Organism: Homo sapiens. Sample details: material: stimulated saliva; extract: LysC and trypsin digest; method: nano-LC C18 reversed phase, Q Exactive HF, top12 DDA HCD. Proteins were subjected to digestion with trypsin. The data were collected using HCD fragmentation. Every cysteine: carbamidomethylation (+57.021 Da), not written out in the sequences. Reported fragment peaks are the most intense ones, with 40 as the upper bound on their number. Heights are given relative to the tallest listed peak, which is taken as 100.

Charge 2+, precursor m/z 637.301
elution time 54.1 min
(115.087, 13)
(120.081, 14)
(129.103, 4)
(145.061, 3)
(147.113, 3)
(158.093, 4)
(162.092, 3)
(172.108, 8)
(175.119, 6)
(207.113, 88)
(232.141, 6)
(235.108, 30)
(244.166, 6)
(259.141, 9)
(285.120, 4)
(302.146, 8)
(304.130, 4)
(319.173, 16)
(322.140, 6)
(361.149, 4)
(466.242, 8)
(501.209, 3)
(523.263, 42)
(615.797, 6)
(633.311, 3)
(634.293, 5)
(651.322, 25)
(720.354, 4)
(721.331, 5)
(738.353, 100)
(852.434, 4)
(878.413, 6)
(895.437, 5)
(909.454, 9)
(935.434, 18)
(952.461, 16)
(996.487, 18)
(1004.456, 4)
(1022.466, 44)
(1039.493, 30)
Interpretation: SFSGR(+0.98)SQGFSGR [high]
Modifications: citrullination on R5
Monoisotopic mass: 1272.5847 Da
Bonds covered: 10 of 11
Protein match: Keratin, type II cytoskeletal 2 oral (KRT76, Q01546)
Protein positions: 9-20
Order not fixed by the main ion series: S1-F2
Explained peaks:
m/z 120.081: F immonium
m/z 145.061: int(SG)
m/z 158.093: y_1-NH3
m/z 175.119: y_1
m/z 207.113: a_2
m/z 232.141: y_2
m/z 235.108: b_2
m/z 302.146: y_3-NH3
m/z 304.130: b_3-H2O
m/z 319.173: y_3
m/z 322.140: b_3
m/z 361.149: b_4-H2O
m/z 466.242: y_4
m/z 523.263: y_5
m/z 633.311: y_6-H2O
m/z 634.293: y_6-NH3
m/z 651.322: y_6
m/z 721.331: y_7-NH3
m/z 738.353: y_7
m/z 878.413: y_8-NH3
m/z 895.437: y_8
m/z 935.434: y_9-NH3
m/z 952.461: y_9
m/z 1022.466: y_10-NH3
m/z 1039.493: y_10